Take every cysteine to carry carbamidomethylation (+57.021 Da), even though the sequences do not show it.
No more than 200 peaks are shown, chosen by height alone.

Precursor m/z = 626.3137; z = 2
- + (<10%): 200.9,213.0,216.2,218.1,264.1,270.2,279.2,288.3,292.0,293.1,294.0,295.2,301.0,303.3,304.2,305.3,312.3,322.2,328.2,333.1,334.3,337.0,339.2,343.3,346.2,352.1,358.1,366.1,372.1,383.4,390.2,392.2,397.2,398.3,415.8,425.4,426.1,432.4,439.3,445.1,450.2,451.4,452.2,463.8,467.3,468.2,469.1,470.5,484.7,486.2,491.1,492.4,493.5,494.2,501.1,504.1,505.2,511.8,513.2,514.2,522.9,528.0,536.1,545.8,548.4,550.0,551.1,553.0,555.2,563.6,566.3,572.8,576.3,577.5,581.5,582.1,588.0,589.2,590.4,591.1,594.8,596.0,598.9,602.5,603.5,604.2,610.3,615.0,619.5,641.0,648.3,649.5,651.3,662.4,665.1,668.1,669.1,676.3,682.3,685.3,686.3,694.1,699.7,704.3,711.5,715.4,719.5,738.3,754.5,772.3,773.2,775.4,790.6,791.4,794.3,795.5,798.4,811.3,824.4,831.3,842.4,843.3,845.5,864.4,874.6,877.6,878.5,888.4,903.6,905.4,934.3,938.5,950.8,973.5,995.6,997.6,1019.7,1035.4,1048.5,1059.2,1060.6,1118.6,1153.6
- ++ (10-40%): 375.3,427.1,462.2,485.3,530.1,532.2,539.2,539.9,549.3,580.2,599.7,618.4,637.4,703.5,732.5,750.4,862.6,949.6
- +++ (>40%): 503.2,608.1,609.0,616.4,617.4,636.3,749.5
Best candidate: LSSLGTGSSSGNGK (confidence 30%); or anything else (confidence 70%)
Observed mass: 1250.613 Da
Fragment matches:
- 270.2: b3-H2O
- 288.3: b3
- 375.3: y4
- 462.2: y5
- 532.2: y6-NH3
- 549.3: y6
- 616.4: b7
- 636.3: y7
- 637.4: y7 isotope
- 685.3: b8-H2O
- 703.5: b8
- 1048.5: b12

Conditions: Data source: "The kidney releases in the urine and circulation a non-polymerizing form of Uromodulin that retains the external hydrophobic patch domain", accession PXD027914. The sample was obtained from Homo sapiens. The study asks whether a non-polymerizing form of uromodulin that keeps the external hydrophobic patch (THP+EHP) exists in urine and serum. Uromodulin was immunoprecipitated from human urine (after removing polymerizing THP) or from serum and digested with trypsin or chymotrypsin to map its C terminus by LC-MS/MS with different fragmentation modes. Proteins were digested with trypsin. Tandem mass spectra were obtained by CID. Fragment tolerance: 0.5 m/z.